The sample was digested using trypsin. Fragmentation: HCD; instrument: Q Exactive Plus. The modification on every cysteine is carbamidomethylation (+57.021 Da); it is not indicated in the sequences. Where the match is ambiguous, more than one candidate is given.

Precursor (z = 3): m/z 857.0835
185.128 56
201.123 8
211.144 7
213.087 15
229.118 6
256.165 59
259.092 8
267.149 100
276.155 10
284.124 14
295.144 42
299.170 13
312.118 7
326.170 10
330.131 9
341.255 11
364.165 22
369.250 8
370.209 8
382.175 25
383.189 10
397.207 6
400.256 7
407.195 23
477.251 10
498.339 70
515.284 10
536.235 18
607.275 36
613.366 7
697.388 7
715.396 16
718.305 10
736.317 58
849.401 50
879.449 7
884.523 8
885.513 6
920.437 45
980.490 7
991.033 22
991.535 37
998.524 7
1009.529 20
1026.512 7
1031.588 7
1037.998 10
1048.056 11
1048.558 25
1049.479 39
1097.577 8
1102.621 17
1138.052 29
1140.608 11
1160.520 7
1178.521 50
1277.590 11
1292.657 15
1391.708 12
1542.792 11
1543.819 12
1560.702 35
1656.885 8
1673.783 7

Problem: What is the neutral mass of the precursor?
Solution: 2568.229 Da = 3 × (m/z − 1.00728).

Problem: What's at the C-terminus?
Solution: Lysine, symbol K.

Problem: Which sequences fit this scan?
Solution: FFSIDGTKLPDAVEEAIEAEMEK, 0.99

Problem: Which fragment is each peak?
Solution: int(AI) = 185.128; int(SI) = 201.123; int(LP) = 211.144; int(PD) = 213.087; int(ID) = 229.118; int(EE) = 259.092; a2 = 267.149; y2 = 276.155; int(PDA) = 284.124; b2 = 295.144; int(EEA-H2O) = 312.118; int(LPD) = 326.170; int(EEA) = 330.131; b3-H2O = 364.165; b3 = 382.175; int(PDAV) = 383.189; int(LPDA) = 397.207; int(GTKL) = 400.256; y3 = 407.195; b4-H2O = 477.251; y4 = 536.235; y5 = 607.275; y6-H2O = 718.305; y6 = 736.317; y7 = 849.401; y8 = 920.437; y18++ = 980.490; b9 = 1009.529; y19++ = 1037.998; y9 = 1049.479; y21++ = 1138.052; y10-H2O = 1160.520; y10 = 1178.521; y11 = 1277.590; b12 = 1292.657; b13 = 1391.708; y14 = 1560.702; y15 = 1673.783

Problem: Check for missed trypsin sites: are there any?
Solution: 1 (after K8).